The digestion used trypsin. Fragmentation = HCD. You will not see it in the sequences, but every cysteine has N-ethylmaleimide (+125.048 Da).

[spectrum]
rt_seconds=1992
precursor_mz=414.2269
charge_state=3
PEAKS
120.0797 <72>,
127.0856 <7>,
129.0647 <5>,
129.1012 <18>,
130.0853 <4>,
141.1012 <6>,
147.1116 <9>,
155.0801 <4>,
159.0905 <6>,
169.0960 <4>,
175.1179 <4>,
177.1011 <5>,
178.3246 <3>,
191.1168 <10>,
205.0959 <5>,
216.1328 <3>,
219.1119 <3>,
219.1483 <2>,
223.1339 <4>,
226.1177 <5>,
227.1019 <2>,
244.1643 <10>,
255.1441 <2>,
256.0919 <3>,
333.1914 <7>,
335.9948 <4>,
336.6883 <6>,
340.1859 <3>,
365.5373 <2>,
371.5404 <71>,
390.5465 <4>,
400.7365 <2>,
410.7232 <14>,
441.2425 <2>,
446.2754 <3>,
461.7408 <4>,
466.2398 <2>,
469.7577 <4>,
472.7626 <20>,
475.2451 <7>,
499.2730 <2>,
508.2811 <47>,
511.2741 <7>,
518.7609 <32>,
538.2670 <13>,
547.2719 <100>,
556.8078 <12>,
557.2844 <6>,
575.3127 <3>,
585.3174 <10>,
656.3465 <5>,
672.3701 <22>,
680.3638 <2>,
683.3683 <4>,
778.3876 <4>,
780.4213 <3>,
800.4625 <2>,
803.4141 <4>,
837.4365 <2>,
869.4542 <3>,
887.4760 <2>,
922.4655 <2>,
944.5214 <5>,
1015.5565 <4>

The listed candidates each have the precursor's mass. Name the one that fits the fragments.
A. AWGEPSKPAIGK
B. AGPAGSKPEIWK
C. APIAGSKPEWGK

B fits best.

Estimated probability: 99%
Peaks accounted for:
147.1116	y1
333.1914	y2
446.2754	y3
575.3127	y4
672.3701	y5
336.6883	y5^2+
800.4625	y6
400.7365	y6^2+
944.5214	y8
472.7626	y8^2+
1015.5565	y9
508.2811	y9^2+
556.8078	y10^2+
371.5404	y10^3+
585.3174	y11^2+
390.5465	y11^3+
129.0647	b2
226.1177	b3
129.1012	y1-18
130.0853	y1-17
499.2730	y9-18^2+
340.1859	internal-PEI
441.2425	internal-PAGSK
159.0905	imm(W)